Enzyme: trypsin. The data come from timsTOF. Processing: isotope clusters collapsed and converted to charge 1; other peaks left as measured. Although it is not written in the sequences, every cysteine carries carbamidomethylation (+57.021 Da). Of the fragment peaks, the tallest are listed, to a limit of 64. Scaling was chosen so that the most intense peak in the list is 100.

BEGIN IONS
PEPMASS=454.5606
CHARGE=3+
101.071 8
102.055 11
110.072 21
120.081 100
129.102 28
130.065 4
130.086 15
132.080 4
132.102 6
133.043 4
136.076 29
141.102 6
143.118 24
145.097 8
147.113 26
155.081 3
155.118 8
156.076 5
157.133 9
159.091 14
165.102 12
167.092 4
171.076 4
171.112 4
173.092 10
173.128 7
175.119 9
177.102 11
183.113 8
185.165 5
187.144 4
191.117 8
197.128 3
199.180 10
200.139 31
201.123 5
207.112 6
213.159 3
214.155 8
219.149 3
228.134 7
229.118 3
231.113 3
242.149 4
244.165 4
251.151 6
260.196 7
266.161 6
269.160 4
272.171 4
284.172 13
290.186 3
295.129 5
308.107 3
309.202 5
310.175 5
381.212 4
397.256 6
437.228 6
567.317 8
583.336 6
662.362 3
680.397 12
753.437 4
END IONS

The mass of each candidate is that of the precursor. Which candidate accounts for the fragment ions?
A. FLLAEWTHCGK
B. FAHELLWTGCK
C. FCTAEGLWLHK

C fits best.

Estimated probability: 99%
Labelled peaks:
- immonium E, 102.06
- immonium H, 110.07
- immonium F, 120.08
- y1-18, 129.10
- y1-17, 130.09
- immonium C(cam), 133.04
- y1, 147.11
- immonium W, 159.09
- y2-18, 266.16
- y2, 284.17
- b2, 308.11
- y3, 397.26
- int(WLH), 437.23
- y4, 583.34
- y6, 753.44